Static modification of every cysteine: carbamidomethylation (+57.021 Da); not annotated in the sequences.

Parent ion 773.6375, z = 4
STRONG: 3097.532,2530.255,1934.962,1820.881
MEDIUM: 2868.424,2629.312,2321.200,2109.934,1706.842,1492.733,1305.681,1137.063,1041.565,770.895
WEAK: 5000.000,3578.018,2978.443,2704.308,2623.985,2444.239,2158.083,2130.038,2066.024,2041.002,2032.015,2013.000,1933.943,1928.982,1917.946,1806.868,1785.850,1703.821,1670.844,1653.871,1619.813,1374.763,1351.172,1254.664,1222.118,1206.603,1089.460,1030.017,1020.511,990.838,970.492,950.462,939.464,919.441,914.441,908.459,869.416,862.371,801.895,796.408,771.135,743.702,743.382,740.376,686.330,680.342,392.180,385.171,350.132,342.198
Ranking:
  IYDAVSGIDTQIIYHKDESDNLLNQAR (confidence 0.90)
Molecular formula: C134H211N37O47 | Theoretical neutral mass: 3090.5258 Da | Precursor mass error: -1.6 ppm | Share of listed intensity explained: 19% | From protein: Laminin subunit alpha-4 (Lama4, P97927) | Location: 644-670 | Residues whose order the peaks leave open: Y2-D3, G7-I8, T10-Q11, I13-R27
Assigned peaks: 2530.255 (y22) | 2629.312 (y23) | 1137.063 (y19^2+) | 2158.083 (y18) | 1020.511 (y17-17^2+) | 1928.982 (y16) | 908.459 (y15^2+) | 1222.118 (y21^2+) | 392.180 (b3) | 2978.443 (y26) | 1351.172 (b24-17^2+)

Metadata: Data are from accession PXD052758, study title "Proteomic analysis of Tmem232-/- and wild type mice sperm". This one is from Mus musculus. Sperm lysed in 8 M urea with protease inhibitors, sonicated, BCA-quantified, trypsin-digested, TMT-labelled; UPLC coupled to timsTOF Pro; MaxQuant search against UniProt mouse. Recorded for this sample: material: sperm from caudal epididymis; time: 8 weeks old; multiplexed genotypes: Tmem232 knockout and wild type. Enzymatic digestion was performed using trypsin. Note that the instrument was timsTOF Pro. The software merged each recognised isotope cluster into one peak at charge 1.